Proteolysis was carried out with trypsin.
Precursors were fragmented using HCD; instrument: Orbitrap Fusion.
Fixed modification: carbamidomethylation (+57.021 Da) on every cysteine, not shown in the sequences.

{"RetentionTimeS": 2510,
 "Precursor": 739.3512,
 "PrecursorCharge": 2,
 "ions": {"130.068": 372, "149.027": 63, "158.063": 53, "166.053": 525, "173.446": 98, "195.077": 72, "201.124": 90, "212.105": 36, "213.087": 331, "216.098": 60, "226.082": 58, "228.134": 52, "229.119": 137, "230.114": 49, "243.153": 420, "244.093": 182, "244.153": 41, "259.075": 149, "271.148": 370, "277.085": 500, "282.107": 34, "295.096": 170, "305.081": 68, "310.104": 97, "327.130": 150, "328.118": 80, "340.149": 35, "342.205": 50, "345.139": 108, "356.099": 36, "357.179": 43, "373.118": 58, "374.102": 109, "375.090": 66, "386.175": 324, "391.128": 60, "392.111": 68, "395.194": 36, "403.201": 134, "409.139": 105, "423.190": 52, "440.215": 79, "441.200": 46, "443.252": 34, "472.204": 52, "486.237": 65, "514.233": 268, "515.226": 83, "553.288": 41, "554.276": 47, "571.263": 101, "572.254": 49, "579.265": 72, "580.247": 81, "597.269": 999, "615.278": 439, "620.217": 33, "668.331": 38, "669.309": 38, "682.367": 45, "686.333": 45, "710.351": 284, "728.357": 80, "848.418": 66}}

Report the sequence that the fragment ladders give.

Precursor m/z = 739.3512, charge = 2+, neutral mass = 1476.688 Da.

For the y series, read from the C-terminus and start from water plus a proton (19.018):
y1 166.053: +147.035 = M(+15.99)
y2 295.096: +129.043 = E
y3 409.139: +114.043 = N
Intact peptide (MH+) less the final y ion: 1068.56 = a gap of unknown composition

The b ions, taken from the N-terminus, build up from a proton (1.007):
b1 158.063: +157.056 = M with the terminal +26.02
b2 271.148: +113.085 = L/I
b3 386.175: +115.027 = D
b4 514.233: +128.058 = Q
b5 615.278: +101.045 = T

b 615.278 plus y 409.139 differs from the neutral mass plus two protons by 454.29 = a gap of unknown composition

Putting the steps together: [Delta:H(2)C(2)]-MLDQT<454.29>NEM[Oxidation]. This is not a full sequence. Each L may be isoleucine.

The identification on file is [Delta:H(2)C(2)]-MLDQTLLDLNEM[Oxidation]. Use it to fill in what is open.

454.29 Da is LLDL, whose residues add up to 454.279.
Peptide mass: 1476.684 Da (calculated).

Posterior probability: 0.90
Matched peaks:
130.068  a1
158.063  b1
166.053  y1
201.124  int. LD-CO
212.105  int. QT-H2O
216.098  int. DQ-CO
228.134  int. LN
229.119  int. LD
230.114  int. QT
243.153  a2
244.093  int. DQ
271.148  b2
277.085  y2-H2O
295.096  y2
342.205  int. LLD
345.139  y3-CH4SO
357.179  int. LDQ
386.175  b3
391.128  y3-H2O
392.111  y3-NH3
409.139  y3
443.252  int. TLLD
472.204  int. DLNE
486.237  a4
514.233  b4
597.269  b5-H2O
615.278  b5
620.217  y5-NH3
686.333  y6-CH4SO
710.351  b6-H2O